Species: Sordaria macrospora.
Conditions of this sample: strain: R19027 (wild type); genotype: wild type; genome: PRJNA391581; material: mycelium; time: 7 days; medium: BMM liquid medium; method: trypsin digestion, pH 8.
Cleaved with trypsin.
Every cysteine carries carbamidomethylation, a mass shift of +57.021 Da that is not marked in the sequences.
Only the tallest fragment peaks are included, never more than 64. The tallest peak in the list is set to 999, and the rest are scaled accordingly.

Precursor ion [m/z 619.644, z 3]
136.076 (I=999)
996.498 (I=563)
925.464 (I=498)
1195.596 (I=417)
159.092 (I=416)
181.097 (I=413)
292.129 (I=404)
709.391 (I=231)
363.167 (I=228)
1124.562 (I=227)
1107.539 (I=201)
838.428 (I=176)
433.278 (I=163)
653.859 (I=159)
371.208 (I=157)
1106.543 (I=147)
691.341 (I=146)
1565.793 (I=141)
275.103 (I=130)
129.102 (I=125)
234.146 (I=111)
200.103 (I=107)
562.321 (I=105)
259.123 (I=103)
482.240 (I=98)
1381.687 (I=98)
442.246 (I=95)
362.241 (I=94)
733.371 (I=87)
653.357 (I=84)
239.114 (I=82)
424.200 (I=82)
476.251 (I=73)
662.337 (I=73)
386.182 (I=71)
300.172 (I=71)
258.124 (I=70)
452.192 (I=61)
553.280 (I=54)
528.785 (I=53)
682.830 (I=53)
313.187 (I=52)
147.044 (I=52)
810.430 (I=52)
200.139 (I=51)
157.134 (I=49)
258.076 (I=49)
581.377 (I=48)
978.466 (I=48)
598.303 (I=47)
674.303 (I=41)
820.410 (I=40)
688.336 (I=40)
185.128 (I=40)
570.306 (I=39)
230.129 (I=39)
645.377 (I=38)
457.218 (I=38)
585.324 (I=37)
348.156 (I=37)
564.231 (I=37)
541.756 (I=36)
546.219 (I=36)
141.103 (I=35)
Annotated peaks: {"y1-H2O": 129.10, "immonium Y": 136.08, "internal AL-CO": 157.13, "immonium W": 159.09, "internal AL": 185.13, "internal QA": 200.10, "internal AK": 200.14, "internal WA-CO": 230.13, "y2": 234.15, "internal WA": 258.12, "b2-NH3": 275.10, "b2": 292.13, "internal LW": 300.17, "internal QAL": 313.19, "internal FEA": 348.16, "y3": 362.24, "b3": 363.17, "internal ALW": 371.21, "internal WAQ": 386.18, "y4": 433.28, "internal ALWA": 442.25, "internal WAQA": 457.22, "b4": 476.25, "y5": 562.32, "y11++": 598.30, "b5": 662.34, "y12-NH3++": 682.83, "y12++": 691.34, "y6": 709.39, "b6": 733.37, "y7": 838.43, "y8": 925.46, "y9": 996.50, "y10-H2O": 1106.54, "y10-NH3": 1107.54, "y10": 1124.56, "y11": 1195.60, "y12": 1381.69, "y14": 1565.79}
Best hit: YQALWAQASEFEAKSK, 99%
Calculated monoisotopic mass: 1855.9105 Da; Explained intensity: 79%; Protein's organism: Sordaria macrospora; Neutral mass: 1855.910 Da; Order not shown by the fragments: Y1-Q2, S15-K16